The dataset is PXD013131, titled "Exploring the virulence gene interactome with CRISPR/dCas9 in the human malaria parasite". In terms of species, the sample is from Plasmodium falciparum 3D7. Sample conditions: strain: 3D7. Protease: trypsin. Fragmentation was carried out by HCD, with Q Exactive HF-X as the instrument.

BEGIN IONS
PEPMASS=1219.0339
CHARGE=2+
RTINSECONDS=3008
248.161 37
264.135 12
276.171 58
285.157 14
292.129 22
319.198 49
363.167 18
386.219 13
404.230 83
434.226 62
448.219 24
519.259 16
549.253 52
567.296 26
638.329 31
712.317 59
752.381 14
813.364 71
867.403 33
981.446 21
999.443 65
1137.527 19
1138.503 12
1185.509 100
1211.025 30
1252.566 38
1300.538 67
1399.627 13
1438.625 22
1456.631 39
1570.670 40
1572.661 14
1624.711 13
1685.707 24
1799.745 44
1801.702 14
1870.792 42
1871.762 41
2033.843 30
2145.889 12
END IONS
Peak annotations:
y2: 248.16
y3: 319.20
y4: 434.23
y5: 549.25
y6: 712.32
y7: 813.36
y8: 999.44
y10: 1185.51
y11: 1300.54
y13: 1456.63
y14: 1570.67
y15: 1685.71
y16: 1799.75
y17: 1870.79
y18: 2033.84
b2: 276.17
b3: 404.23
b4: 567.30
b5: 638.33
b6: 752.38
b7: 867.40
b8: 981.45
b10: 1137.53
b11: 1252.57
b13: 1438.63
b14: 1624.71
b3-H2O: 386.22
int. QY-CO: 264.14
int. QY: 292.13
int. QYA: 363.17
Ranking:
1. FKQYANDNGVDGEWTYDDATK, 99%
PTMs: none
Molecular formula: C107H149N27O39
Monoisotopic mass: 2436.0506 Da
Precursor error: +1.1 ppm
Species: Streptococcus sp.
Neutral mass: 2436.053 Da
Termini: one end was not made by the enzyme
Residues the ladder does not order: F1-K2, G9-V10, G12-E13, T20-K21